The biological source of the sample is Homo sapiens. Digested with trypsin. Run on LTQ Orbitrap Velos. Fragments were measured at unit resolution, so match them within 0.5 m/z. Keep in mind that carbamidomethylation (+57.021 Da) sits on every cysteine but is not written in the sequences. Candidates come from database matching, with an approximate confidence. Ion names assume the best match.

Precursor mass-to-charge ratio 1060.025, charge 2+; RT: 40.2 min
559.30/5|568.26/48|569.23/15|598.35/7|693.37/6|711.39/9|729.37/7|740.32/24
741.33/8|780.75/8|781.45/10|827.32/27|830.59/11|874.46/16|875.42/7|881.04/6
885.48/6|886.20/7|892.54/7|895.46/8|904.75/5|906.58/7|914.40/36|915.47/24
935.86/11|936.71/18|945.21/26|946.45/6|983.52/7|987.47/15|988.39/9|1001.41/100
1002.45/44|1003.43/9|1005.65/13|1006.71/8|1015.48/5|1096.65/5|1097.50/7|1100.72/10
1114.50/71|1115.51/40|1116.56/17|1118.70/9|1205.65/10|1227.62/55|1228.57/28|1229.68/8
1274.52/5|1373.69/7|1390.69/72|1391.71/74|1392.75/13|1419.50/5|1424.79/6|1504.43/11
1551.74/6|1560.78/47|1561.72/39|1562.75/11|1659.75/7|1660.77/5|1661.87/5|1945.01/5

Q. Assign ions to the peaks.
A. 568.26 = y5; 740.32 = y7; 827.32 = y8; 914.40 = y9; 1001.41 = y10; 1114.50 = y11; 1227.62 = y12; 1390.69 = y13; 1560.78 = y15; 780.75 = y15²⁺; 1659.75 = y16; 830.59 = y16²⁺; 945.21 = y18²⁺; 559.30 = b5; 729.37 = b7; 892.54 = b8; 1005.65 = b9; 1118.70 = b10; 1205.65 = b11; 1551.74 = b15; 1945.01 = b19; 983.52 = y10-H2O; 1097.50 = y11-NH3; 1373.69 = y13-NH3; 885.48 = y17-H2O²⁺; 598.35 = b6-H2O; 711.39 = b7-H2O; 874.46 = b8-H2O; 987.47 = b9-H2O; 1100.72 = b10-H2O; 1274.52 = b12-H2O; 569.23 = y5 13C; 741.33 = y7 13C; 915.47 = y9 13C; 1002.45 = y10 13C; 1006.71 = b9 13C; 1115.51 = y11 13C; 1228.57 = y12 13C; 1391.71 = y13 13C; 1561.72 = y15 13C; 1660.77 = y16 13C

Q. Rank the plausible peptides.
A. TETQVGIYILSSSGDGAQHR (0.99)

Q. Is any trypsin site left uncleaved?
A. The peptide contains none.

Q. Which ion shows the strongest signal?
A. The peak at m/z 1001.41 is the ion y10, which here means the last 10 residues (SSSGDGAQHR), charge 1+.

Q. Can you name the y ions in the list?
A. y5, y7, y8, y9, y10, y11, y12, y13, y15, y16 and y18.